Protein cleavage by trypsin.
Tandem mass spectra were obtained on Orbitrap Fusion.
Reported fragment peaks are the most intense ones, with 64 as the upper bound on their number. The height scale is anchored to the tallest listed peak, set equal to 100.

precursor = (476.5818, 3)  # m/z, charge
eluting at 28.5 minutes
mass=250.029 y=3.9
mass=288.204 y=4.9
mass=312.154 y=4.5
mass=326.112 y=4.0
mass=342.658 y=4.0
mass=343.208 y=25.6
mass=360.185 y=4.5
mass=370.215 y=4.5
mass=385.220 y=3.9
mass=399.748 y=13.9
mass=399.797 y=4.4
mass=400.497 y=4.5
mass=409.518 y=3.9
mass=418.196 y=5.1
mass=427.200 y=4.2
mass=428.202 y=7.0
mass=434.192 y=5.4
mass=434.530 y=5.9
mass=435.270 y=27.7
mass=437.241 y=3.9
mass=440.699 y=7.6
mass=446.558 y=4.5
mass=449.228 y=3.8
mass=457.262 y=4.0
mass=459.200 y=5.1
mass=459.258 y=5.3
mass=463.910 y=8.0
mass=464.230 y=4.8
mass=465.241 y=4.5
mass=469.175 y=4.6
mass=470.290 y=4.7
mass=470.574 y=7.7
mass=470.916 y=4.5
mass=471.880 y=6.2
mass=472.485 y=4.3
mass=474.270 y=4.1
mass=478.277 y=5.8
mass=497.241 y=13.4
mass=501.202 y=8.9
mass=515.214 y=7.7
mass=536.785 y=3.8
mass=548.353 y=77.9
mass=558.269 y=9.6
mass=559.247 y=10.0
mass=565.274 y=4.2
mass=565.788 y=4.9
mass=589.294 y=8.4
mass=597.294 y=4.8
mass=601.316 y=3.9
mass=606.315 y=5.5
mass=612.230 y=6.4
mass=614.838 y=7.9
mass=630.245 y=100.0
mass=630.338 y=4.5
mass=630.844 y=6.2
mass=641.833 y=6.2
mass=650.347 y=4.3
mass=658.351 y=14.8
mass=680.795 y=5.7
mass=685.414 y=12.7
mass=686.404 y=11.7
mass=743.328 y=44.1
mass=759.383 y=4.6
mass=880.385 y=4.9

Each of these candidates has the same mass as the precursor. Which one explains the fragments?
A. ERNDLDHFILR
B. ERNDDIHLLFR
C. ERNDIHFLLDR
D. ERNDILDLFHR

B, which is ERNDDIHLLFR.

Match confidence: secure
Assigned peaks: 435.27 -> y3; 548.35 -> y4; 685.41 -> y5; 343.21 -> y5²⁺; 399.75 -> y6²⁺; 457.26 -> y7²⁺; 515.21 -> b4; 630.25 -> b5; 743.33 -> b6; 880.39 -> b7; 440.70 -> b7²⁺; 497.24 -> b8²⁺; 612.23 -> b5-H2O; 470.57 -> precursor-H2O³⁺; 470.92 -> precursor-NH3³⁺; 501.20 -> int RNDD